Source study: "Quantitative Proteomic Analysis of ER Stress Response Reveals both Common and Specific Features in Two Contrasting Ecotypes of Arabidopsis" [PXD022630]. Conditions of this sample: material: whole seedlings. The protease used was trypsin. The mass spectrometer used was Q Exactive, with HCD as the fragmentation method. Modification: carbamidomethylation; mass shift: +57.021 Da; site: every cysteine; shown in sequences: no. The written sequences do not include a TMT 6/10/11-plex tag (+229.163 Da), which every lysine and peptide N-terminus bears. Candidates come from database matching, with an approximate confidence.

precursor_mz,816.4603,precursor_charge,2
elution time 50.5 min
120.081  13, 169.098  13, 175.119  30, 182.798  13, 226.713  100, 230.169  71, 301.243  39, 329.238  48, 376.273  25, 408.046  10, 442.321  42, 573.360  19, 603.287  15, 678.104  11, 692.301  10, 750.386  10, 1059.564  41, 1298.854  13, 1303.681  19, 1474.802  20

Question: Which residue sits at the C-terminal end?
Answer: That is arginine (R).

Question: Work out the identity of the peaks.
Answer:
  175.12 y1 +R
  603.29 y5
  1059.56 y9
  1303.68 y11 +IM
  329.24 b1 +V
  442.32 b2 +I
  573.36 b3 +M
  301.24 a1
  169.10 int PA
  120.08 imm. F
  230.17 whole tag

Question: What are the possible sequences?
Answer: VIMPIVFPAMER (prob. 99%)

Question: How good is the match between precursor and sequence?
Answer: The expected m/z is 816.4644, making the error -5.0 ppm.

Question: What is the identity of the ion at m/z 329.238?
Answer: m/z 329.238 corresponds to b1, i.e. the first residue (V), charge 1+.

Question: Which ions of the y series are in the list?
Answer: y1, y5, y9 and y11.